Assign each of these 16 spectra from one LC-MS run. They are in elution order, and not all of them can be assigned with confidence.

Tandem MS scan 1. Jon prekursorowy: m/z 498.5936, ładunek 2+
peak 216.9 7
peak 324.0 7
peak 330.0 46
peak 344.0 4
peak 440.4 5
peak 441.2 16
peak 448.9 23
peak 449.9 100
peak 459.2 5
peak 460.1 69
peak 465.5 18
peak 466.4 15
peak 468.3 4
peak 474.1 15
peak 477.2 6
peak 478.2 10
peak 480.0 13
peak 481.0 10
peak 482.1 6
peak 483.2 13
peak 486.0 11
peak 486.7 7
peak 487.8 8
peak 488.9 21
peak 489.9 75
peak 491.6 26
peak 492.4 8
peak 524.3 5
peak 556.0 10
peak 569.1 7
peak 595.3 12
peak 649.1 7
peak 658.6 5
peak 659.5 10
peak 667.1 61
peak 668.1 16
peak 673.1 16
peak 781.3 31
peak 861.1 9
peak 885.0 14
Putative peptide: none found

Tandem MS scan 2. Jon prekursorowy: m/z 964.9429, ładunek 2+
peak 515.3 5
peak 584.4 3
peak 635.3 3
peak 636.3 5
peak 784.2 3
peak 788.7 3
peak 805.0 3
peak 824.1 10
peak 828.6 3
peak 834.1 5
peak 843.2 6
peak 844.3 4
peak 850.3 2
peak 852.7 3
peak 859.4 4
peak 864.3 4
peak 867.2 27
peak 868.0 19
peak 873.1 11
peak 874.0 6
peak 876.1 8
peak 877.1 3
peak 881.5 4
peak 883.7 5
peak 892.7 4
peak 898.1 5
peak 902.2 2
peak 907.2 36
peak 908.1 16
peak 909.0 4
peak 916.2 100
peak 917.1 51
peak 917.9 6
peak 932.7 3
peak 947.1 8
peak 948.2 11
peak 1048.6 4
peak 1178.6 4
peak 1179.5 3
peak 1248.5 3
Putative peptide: SPAEAKS(+79.97)PAEAKS(+79.97)PATVK
Confidence in the match: about even
Next best: S(+79.97)PAEAKSPAEAKS(+79.97)PATVK - less likely
Ion assignments (first sequence):
- y5, 515.3
- y16-H3PO4(2+), 824.1
- y16(2+), 873.1
- y8, 881.5
- b9-NH3, 902.2
- precursor-H3PO4(2+), 916.2
- b10, 1048.6
- y11, 1178.6
- y11 13C, 1179.5

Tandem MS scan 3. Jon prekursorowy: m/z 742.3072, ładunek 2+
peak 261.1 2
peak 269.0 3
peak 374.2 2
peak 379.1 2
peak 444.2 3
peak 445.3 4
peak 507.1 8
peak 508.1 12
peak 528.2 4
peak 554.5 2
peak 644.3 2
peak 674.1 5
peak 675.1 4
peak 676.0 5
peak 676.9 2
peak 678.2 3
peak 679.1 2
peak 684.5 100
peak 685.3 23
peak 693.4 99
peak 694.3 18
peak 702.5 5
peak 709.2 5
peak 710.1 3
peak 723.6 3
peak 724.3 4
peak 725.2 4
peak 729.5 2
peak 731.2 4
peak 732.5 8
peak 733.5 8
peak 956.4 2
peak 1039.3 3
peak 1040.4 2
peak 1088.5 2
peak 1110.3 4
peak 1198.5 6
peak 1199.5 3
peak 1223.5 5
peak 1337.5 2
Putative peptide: HMQMS(+79.97)SQEALNK
Confidence in the match: more likely than not
Next best: HMQMSS(+79.97)QEALNK - less likely
Ion assignments (first sequence):
- y2, 261.1
- b2, 269.0
- y3, 374.2
- b3-H2O, 379.1
- y4, 445.3
- b4, 528.2
- b5-NH3, 678.2
- precursor-H3PO4(2+), 693.4
- y6, 702.5
- precursor-H2O(2+), 733.5
- y8, 956.4
- b8, 1039.3
- b8 13C, 1040.4
- b9, 1110.3
- y10-NH3, 1198.5
- y10-NH3 13C, 1199.5
- b10, 1223.5
- b11, 1337.5

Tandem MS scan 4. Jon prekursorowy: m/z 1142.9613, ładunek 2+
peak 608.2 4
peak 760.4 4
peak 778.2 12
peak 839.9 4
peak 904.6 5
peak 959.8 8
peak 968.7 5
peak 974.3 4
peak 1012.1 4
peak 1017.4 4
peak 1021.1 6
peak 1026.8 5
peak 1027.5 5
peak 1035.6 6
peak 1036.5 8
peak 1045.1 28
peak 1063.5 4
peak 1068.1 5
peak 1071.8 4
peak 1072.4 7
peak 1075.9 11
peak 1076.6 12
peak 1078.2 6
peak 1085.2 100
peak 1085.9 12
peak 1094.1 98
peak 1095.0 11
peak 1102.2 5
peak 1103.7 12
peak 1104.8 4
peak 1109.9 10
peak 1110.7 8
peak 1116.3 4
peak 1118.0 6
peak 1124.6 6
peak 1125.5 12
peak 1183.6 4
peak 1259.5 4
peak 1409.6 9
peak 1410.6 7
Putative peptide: NHPGSDTS(+79.97)PEAEASS(+79.97)GGGGVALK
Confidence in the match: about even
Next best: NHPGSDTS(+79.97)PEAEAS(+79.97)SGGGGVALK - less likely
Ion assignments (first sequence):
- b6, 608.2
- b8-H3PO4, 778.2
- y21(2+), 1017.4
- b22-H3PO4(2+), 1021.1
- precursor-H3PO4(2+), 1094.1
- y13, 1183.6
- y15, 1409.6
- y15 13C, 1410.6

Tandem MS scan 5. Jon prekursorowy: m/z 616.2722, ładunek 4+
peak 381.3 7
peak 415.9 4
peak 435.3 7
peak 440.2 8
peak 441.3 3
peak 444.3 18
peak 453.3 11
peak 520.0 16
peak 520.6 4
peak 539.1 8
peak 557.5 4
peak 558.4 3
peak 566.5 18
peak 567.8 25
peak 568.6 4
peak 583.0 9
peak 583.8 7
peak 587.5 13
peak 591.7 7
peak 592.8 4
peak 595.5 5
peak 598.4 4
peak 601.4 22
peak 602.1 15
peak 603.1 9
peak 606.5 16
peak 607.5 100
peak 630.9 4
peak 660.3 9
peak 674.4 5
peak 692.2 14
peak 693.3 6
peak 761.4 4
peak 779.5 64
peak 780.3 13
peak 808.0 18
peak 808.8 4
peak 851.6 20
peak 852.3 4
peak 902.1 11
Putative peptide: DKTESVTSGPLSPEGS(+79.97)PSKS(+79.97)PSK
Confidence in the match: about even
Next best: DKTESVTSGPLSPEGS(+79.97)PSKSPS(+79.97)K - less likely; DKTESVTSGPLS(+79.97)PEGSPSKS(+79.97)PSK - less likely; DKTESVTSGPLSPEGS(+79.97)PS(+79.97)KSPSK - less likely
Ion assignments (first sequence):
- b7(2+), 381.3
- y8-H3PO4(2+), 440.2
- b9(2+), 453.3
- y14(3+), 520.0
- y15(3+), 539.1
- b6, 660.3
- y12(2+), 674.4
- b7, 761.4
- y14(2+), 779.5
- y15(2+), 808.0
- y16(2+), 851.6
- y17(2+), 902.1

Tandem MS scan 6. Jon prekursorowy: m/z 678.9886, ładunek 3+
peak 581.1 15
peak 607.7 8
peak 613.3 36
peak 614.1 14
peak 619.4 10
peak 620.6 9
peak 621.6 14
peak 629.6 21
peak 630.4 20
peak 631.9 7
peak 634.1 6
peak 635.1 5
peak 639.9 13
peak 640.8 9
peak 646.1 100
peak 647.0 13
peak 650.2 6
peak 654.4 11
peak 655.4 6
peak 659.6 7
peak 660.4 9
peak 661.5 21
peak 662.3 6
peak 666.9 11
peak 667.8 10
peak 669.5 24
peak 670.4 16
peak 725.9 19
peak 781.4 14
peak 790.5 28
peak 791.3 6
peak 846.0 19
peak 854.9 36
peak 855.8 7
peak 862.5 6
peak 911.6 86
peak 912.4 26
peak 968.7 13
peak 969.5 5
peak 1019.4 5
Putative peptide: VNLEESTGVENS(+79.97)PAGARPK
Confidence in the match: highly likely
PTMs: phosphorylation on S12 | Elemental formula: C81H136N25O34P | Mass error: +1.0 ppm
Ion assignments:
- b12-H3PO4(2+), 621.6
- y12(2+), 631.9
- b12-H2O(2+), 661.5
- y14(2+), 725.9
- y15(2+), 790.5
- y16(2+), 854.9
- y17-H3PO4(2+), 862.5
- y17(2+), 911.6
- y18(2+), 968.7

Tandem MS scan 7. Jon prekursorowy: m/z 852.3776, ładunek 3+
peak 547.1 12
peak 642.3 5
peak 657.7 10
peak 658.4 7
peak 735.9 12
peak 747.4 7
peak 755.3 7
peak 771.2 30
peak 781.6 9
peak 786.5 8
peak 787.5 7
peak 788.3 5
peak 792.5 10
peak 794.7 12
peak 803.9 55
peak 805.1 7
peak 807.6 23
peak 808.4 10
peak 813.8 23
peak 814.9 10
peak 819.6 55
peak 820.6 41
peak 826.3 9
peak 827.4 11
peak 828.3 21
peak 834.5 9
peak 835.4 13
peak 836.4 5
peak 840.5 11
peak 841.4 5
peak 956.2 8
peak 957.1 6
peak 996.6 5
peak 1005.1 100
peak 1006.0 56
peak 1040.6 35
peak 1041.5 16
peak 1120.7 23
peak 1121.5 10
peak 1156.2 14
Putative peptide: DEAC(+57.02)APTVGALRPC(+57.02)AT(+79.97)YPQQNR
Confidence in the match: highly likely
Next best: DEAC(+57.02)APTVGALRPC(+57.02)ATY(+79.97)PQQNR - less likely
PTMs: carbamidomethylation on C4, carbamidomethylation on C14 and phosphorylation on T16 | Elemental formula: C102H164N33O38PS2 | Mass error: +0.6 ppm
Ion assignments (first sequence):
- b5, 547.1
- y5, 642.3
- y11(2+), 735.9
- y19(3+), 747.4
- y20(3+), 771.2
- y12(2+), 792.5
- y14-H3PO4(2+), 807.6
- precursor-H3PO4(3+), 819.6
- b8-H2O, 826.3
- y13(2+), 828.3
- y17-H3PO4(2+) or y16(2+), 956.2
- y17(2+), 1005.1
- y18(2+), 1040.6
- y19(2+), 1120.7
- y20(2+), 1156.2

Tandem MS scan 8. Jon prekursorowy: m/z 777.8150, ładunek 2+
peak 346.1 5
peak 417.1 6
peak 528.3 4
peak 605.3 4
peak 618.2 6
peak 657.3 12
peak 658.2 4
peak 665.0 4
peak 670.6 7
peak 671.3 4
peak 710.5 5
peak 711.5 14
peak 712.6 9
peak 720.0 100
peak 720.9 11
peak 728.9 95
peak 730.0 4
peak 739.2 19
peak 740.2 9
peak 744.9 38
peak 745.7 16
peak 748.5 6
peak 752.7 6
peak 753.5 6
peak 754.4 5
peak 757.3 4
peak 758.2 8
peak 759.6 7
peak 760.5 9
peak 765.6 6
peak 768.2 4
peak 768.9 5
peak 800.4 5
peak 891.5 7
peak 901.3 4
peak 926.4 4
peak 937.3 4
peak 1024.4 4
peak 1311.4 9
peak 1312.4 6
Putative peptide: C(+57.02)TSVSSLDSFES(+79.97)R
Confidence in the match: less likely
Next best: C(+57.02)TS(+79.97)VSSLDSFESR - less likely; C(+57.02)TSVS(+79.97)SLDSFESR - less likely; C(+57.02)TSVSS(+79.97)LDSFESR - less likely
Ion assignments (first sequence):
- y4, 618.2
- precursor-H3PO4(2+), 728.9
- precursor-H2O(2+), 768.9
- b9, 937.3

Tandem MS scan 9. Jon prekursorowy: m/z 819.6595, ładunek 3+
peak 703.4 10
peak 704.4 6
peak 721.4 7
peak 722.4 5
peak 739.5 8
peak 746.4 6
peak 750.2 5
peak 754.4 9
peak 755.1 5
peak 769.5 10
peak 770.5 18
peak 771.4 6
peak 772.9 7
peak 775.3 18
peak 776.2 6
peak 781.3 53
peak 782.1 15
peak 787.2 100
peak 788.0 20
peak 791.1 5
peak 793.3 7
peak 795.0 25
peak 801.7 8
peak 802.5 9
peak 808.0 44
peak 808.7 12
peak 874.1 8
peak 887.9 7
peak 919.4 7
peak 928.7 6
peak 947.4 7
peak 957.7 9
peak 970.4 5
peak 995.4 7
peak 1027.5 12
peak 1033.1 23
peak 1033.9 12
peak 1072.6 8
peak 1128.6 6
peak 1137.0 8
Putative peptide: IAELEEERSQGS(+79.97)TSNS(+79.97)DWMK
Confidence in the match: less likely
Next best: IAELEEERSQGSTS(+79.97)NS(+79.97)DWMK - less likely; IAELEEERS(+79.97)QGSTSNS(+79.97)DWMK - less likely; IAELEEERSQGS(+79.97)TS(+79.97)NSDWMK - less likely
Ion assignments (first sequence):
- y5, 746.4
- precursor-H3PO4(3+), 787.2
- y7, 947.4
- b8, 970.4
- y17(2+), 1072.6
- y18(2+), 1137.0

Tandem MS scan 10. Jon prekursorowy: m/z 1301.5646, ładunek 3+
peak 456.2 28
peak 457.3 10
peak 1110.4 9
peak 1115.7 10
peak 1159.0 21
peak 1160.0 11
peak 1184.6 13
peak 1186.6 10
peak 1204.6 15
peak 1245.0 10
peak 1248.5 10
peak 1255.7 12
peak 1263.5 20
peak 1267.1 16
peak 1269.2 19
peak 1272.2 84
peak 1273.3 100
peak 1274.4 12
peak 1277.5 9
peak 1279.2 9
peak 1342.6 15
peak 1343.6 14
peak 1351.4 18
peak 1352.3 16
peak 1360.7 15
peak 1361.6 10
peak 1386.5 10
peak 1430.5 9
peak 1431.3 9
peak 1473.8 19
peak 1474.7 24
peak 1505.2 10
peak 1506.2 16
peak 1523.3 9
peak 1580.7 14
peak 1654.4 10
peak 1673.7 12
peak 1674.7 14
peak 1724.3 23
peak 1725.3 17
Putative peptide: VVETQWDVSSAASPES(+79.97)PEEC(+57.02)ARPEEPASPEDPPSR
Confidence in the match: about even
Next best: VVETQWDVSSAASPESPEEC(+57.02)ARPEEPAS(+79.97)PEDPPSR - less likely
Ion assignments (first sequence):
- y4, 456.2
- y4 13C, 457.3
- y20(2+) or y31(3+), 1159.0
- b11-H2O, 1184.6
- b22(2+) or b23-H3PO4(2+), 1248.5
- precursor-H3PO4(3+), 1269.2
- y22(2+), 1272.2
- b12, 1273.3
- b12 13C, 1274.4
- y24(2+), 1351.4
- b13, 1360.7
- y25(2+), 1386.5
- y26(2+), 1430.5
- y27(2+), 1473.8
- b26(2+), 1474.7
- y28(2+), 1523.3
- y29(2+), 1580.7
- y30(2+), 1673.7
- b31(2+), 1724.3

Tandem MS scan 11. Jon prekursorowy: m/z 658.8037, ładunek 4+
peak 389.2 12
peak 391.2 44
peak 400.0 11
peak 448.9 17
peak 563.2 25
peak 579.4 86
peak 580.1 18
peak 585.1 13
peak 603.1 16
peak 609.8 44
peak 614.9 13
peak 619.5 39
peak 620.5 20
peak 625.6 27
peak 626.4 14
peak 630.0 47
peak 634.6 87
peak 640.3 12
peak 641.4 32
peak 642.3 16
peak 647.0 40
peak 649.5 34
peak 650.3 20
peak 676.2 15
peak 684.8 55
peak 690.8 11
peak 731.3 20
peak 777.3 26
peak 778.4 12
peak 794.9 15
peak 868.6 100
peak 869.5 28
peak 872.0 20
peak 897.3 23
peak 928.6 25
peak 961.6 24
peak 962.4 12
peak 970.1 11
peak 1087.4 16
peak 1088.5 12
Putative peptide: RQS(+79.97)STADAPEAQHEPGITITEWK
Confidence in the match: about even
Next best: RQSS(+79.97)TADAPEAQHEPGITITEWK - less likely; RQSST(+79.97)ADAPEAQHEPGITITEWK - less likely
Ion assignments (first sequence):
- y6(2+), 389.2
- y4, 563.2
- y15(3+), 579.4
- y16(3+), 603.1
- b17(3+), 619.5
- precursor-H3PO4(4+), 634.6
- b5, 640.3
- y17(3+), 641.4
- y5, 676.2
- b19(3+), 690.8
- y6, 777.3
- y6 13C, 778.4
- b14(2+) or b15-H3PO4(2+), 794.9
- y15(2+), 868.6
- b16(2+), 872.0
- b8, 897.3
- b17(2+), 928.6
- y17(2+), 961.6
- b18-H2O(2+), 970.1

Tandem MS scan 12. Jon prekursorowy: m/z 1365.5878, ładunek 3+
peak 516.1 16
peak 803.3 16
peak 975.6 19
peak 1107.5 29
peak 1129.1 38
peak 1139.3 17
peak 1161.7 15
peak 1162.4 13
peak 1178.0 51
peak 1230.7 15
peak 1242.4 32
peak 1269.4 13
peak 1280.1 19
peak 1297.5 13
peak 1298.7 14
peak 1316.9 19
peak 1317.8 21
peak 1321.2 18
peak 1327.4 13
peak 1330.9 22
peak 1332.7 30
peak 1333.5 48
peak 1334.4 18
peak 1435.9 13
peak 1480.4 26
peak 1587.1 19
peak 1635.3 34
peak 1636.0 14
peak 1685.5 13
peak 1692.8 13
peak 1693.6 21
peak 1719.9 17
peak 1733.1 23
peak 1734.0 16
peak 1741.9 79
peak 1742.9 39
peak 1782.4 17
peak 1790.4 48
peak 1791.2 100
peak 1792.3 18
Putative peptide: DSALEPVNGEVMDAALKPS(+79.97)LTTEDEDS(+79.97)TSEGLEEDLK
Confidence in the match: less likely
Next best: DSALEPVNGEVMDAALKPSLTTEDEDS(+79.97)TS(+79.97)EGLEEDLK - less likely; DSALEPVNGEVMDAALKPS(+79.97)LTTEDEDSTS(+79.97)EGLEEDLK - less likely; DSALEPVNGEVMDAALKPSLTTEDEDS(+79.97)T(+79.97)SEGLEEDLK - less likely
Ion assignments (first sequence):
- b5, 516.1
- y7, 803.3
- y31(3+), 1161.7
- y20(2+), 1178.0
- y21(2+), 1242.4
- y36(3+), 1327.4
- precursor-H3PO4(3+), 1332.7
- y29(2+), 1635.3
- y31(2+), 1741.9
- y32(2+), 1790.4

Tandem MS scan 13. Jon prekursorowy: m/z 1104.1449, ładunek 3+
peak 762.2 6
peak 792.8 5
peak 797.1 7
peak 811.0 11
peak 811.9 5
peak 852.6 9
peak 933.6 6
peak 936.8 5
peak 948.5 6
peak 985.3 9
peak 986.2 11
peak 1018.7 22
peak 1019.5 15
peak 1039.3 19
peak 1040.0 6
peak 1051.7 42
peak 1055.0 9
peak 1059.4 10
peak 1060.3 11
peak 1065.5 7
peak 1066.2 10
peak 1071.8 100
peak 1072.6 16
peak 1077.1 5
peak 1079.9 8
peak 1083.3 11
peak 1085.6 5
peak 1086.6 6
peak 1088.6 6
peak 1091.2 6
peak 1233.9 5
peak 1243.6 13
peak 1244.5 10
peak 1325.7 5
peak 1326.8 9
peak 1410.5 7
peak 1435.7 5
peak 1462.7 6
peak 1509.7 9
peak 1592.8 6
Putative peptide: RPEFFTFGGNTAALT(+79.97)PLS(+79.97)PSTSENC(+57.02)SAYK
Confidence in the match: more likely than not
Next best: RPEFFT(+79.97)FGGNTAALTPLS(+79.97)PSTSENC(+57.02)SAYK - less likely
Ion assignments (first sequence):
- b15-H3PO4(2+), 797.1
- y14(2+), 811.0
- y15-H3PO4(2+), 852.6
- y9, 1059.4
- precursor-H3PO4(3+), 1071.8
- y19(2+), 1079.9
- b19(2+), 1083.3
- y11, 1243.6
- y11 13C, 1244.5
- b12, 1325.7
- y12, 1410.5
- b14, 1509.7
- b15-H3PO4, 1592.8

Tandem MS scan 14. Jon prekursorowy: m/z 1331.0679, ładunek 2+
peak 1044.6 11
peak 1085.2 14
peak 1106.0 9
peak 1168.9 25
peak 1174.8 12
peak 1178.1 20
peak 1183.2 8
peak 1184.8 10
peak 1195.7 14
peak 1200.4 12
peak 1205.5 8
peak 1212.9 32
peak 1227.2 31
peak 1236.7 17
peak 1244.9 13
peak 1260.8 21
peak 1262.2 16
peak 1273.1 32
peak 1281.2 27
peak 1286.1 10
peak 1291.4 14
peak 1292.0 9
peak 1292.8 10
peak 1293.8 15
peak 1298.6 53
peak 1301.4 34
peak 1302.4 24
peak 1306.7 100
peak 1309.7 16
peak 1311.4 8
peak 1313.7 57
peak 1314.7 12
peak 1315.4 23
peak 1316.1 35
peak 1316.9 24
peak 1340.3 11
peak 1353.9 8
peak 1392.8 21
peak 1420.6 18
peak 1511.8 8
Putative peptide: none found

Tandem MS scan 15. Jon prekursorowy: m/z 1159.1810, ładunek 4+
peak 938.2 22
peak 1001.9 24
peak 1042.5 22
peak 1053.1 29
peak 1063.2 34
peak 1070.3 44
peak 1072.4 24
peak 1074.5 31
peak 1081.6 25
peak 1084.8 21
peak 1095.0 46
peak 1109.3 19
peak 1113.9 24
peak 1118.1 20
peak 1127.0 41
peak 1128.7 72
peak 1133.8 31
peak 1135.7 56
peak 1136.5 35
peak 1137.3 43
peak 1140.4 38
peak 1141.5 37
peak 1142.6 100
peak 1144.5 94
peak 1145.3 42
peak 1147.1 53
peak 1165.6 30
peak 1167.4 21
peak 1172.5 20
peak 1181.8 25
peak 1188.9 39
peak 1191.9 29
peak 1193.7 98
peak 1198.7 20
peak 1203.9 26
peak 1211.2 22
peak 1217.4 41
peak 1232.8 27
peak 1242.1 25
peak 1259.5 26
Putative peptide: unknown

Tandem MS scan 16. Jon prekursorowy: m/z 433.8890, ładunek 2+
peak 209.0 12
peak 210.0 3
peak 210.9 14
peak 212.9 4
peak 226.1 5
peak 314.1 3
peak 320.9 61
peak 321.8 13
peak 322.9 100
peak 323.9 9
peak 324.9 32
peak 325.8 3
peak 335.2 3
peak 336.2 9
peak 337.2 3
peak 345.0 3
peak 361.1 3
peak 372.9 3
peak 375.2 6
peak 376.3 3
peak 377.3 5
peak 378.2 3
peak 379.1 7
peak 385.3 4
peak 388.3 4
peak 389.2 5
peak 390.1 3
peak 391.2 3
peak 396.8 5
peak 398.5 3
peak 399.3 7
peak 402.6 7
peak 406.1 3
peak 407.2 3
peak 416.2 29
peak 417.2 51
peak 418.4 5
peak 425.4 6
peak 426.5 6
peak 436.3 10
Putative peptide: unknown

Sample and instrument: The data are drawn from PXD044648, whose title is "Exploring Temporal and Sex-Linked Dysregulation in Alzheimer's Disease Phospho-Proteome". Sample from Mus musculus. Hippocampus lysed in 2% SDS with protease/phosphatase inhibitors, FASP digestion with LysC/trypsin, C18 desalting, TiO2 phosphopeptide enrichment; 300 ng injected, randomized; NanoAcquity UPLC with Orbitrap Elite LC-MS/MS. Conditions of this sample: material: hippocampus; time: 9 months of age; extract: TiO2-enriched phosphopeptides. The proteins were cleaved with trypsin. Instrument: LTQ Orbitrap Elite (fragmentation by CID). Fragment masses are of low resolution, good to about 0.5 m/z.